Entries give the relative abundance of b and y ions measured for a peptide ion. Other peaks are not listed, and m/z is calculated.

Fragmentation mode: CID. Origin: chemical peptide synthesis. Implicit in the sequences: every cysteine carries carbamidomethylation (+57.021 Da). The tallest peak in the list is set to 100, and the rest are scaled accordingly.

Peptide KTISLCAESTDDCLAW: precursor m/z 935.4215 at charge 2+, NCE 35
903.460: 100 b8,
833.377: 99 b15++,
1594.709: 37 b14,
967.383: 37 y8,
774.418: 33 b7,
1327.493: 27 y11,
703.381: 26 b6,
543.350: 23 b5,
779.303: 23 y6,
1091.540: 23 b10,
797.858: 22 b14++,
990.492: 21 b9,
1167.462: 20 y10,
880.351: 19 y7,
1206.567: 18 b11,
1321.594: 18 b12,
1096.425: 16 y9,
1527.609: 15 y13,
1481.625: 14 b13,
741.316: 11 b13++,
1665.746: 9 b15,
664.276: 8 y5,
549.249: 8 y4,
343.234: 7 b3,
1440.577: 6 y12,
276.134: 6 y2,
430.266: 5 b4,
389.218: 5 y3,
661.301: 4 b12++,
546.274: 2 b10++,
1640.693: 2 y14,
1741.741: 1 y15,
452.234: 1 b8++,
603.787: 1 b11++

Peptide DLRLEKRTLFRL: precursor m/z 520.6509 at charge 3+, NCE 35
467.303: 100 y7++,
627.346: 51 b5,
649.403: 10 y5,
588.367: 6 y9++,
456.275: 5 b7++,
666.417: 4 y10++,
498.303: 4 b4,
403.256: 4 y6++,
435.271: 4 y3,
636.875: 3 b10++,
714.925: 3 b11++,
385.219: 3 b3,
755.441: 2 b6,
531.825: 2 y8++,
548.355: 2 y4,
229.118: 1 b2,
378.224: 1 b6++,
563.341: 1 b9++,
288.203: 1 y2,
314.177: 1 b5++,
325.205: 1 y5++,
722.959: 1 y11++,
805.504: 1 y6,
911.542: 1 b7,
218.139: 1 y3++,
1272.742: 1 b10,
1125.674: 1 b9,
933.599: 1 y7,
193.113: 1 b3++

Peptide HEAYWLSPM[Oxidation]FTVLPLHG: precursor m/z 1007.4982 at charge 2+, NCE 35
1214.624: 100 y11,
1127.592: 84 y10,
800.373: 75 b6,
887.405: 65 b7,
1591.761: 64 b13,
1327.708: 46 y12,
423.235: 36 y4,
687.289: 30 b5,
1513.787: 28 y13,
1747.888: 21 y15,
1478.677: 21 b12,
536.319: 18 y5,
1676.850: 14 y14,
501.209: 13 b4,
1801.898: 11 b15,
1278.561: 7 b10,
736.435: 7 y7,
883.504: 6 y8,
984.457: 5 b8,
1379.609: 5 b11,
338.146: 5 b3,
938.969: 5 y16++,
635.388: 4 y6,
901.453: 4 b15++,
1131.493: 4 b9,
844.911: 3 b14++,
1030.539: 3 y9,
739.842: 3 b12++,
326.182: 3 y3,
757.397: 3 y13++,
874.447: 2 y15++,
664.358: 2 y12++,
690.308: 1 b11++,
1876.930: 1 y16,
838.929: 1 y14++,
639.784: 1 b10++,
442.255: 1 y8++,
564.299: 1 y10++,
566.250: 1 b9++

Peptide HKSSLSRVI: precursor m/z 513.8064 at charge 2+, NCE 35
761.452: 100 y7,
448.259: 54 b8++,
445.277: 37 y8++,
266.161: 22 b2,
674.420: 18 y6,
474.303: 12 y4,
889.547: 10 y8,
398.725: 9 b7++,
440.225: 4 b4,
231.170: 4 y2,
587.388: 4 y5,
353.193: 4 b3,
553.309: 2 b5,
381.229: 1 y7++,
387.271: 1 y3,
895.511: 1 b8,
294.197: 1 y5++,
640.341: 1 b6,
796.442: 1 b7,
277.158: 1 b5++

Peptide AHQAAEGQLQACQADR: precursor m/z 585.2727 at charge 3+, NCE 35
720.309: 100 y6,
649.272: 75 y5,
848.368: 60 y7,
793.359: 49 b8,
481.230: 43 y8++,
732.836: 43 b14++,
573.770: 30 y10++,
697.318: 28 b13++,
489.242: 27 y4,
361.183: 23 y3,
906.443: 18 b9,
608.279: 18 b6,
290.146: 17 y2,
790.350: 15 b15++,
545.259: 14 y9++,
633.288: 14 b12++,
325.140: 13 y5++,
961.452: 11 y8,
360.658: 10 y6++,
479.236: 9 b5,
1034.501: 8 b10,
638.291: 6 y11++,
1105.538: 6 b11,
773.357: 5 y14++,
665.300: 5 b7,
408.199: 4 b4,
175.119: 3 y1,
673.810: 3 y12++,
209.103: 3 b2,
453.725: 2 b9++,
333.154: 2 b7++,
337.162: 2 b3,
709.328: 2 y13++,
245.124: 1 y4++,
1265.569: 1 b12,
304.643: 1 b6++,
841.887: 1 y15++,
240.122: 1 b5++,
204.603: 1 b4++,
169.085: 1 b3++,
1089.511: 1 y9,
181.095: 1 y3++,
1146.532: 1 y10,
397.183: 1 b8++

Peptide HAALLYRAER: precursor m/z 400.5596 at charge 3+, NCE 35
531.806: 100 y9++,
496.288: 73 y8++,
209.103: 11 b2,
513.280: 7 b9++,
460.769: 7 y7++,
175.119: 5 y1,
506.309: 3 b5,
393.224: 3 b4,
375.199: 2 y3,
280.140: 1 b3,
413.240: 1 b7++,
304.162: 1 y2,
347.685: 1 y5++,
448.759: 1 b8++,
404.227: 1 y6++,
669.372: 1 b6,
266.154: 1 y4++,
694.363: 1 y5,
807.447: 1 y6,
197.116: 1 b4++,
253.658: 1 b5++,
335.190: 1 b6++,
188.103: 1 y3++,
896.510: 1 b8